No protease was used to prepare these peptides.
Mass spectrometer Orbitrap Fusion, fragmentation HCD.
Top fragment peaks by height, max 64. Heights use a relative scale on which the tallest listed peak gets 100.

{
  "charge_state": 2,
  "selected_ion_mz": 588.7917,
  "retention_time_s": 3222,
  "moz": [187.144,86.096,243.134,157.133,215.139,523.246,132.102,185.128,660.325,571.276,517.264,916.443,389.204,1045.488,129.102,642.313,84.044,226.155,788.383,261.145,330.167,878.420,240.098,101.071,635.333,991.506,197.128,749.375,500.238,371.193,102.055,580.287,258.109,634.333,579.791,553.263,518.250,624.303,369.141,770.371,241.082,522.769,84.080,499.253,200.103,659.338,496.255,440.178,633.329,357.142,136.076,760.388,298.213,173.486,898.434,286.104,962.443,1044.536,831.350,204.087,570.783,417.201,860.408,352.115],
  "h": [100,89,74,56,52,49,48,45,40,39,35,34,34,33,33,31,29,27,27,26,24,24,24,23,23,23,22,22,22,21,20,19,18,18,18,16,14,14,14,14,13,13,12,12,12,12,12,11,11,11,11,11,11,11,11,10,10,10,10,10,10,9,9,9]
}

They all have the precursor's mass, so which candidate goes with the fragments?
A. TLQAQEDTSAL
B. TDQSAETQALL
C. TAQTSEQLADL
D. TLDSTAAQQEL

D, i.e. TLDSTAAQQEL. Per candidate, the matched b and y ions number 4 for A, 2 for B, 2 for C and 15 for D.

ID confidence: 0.99
Ions assigned: [(84.04, "immonium E-18"), (86.10, "immonium L/I"), (101.07, "immonium Q"), (102.06, "immonium E"), (132.10, "y1"), (187.14, "a2"), (197.13, "b2-18"), (200.10, "int AQ"), (215.14, "b2"), (240.10, "int QE-18"), (243.13, "y2-18"), (258.11, "int QE"), (261.15, "y2"), (330.17, "b3"), (371.19, "y3-18"), (389.20, "y3"), (417.20, "b4"), (499.25, "y4-18"), (500.24, "b5-18"), (517.26, "y4"), (518.25, "b5"), (571.28, "b6-18"), (579.79, "prec-18(2+)"), (580.29, "prec-17(2+)"), (642.31, "b7-18"), (659.34, "y6"), (660.33, "b7"), (760.39, "y7"), (770.37, "b8-18"), (788.38, "b8"), (898.43, "b9-18"), (916.44, "b9"), (962.44, "y9"), (1045.49, "b10")]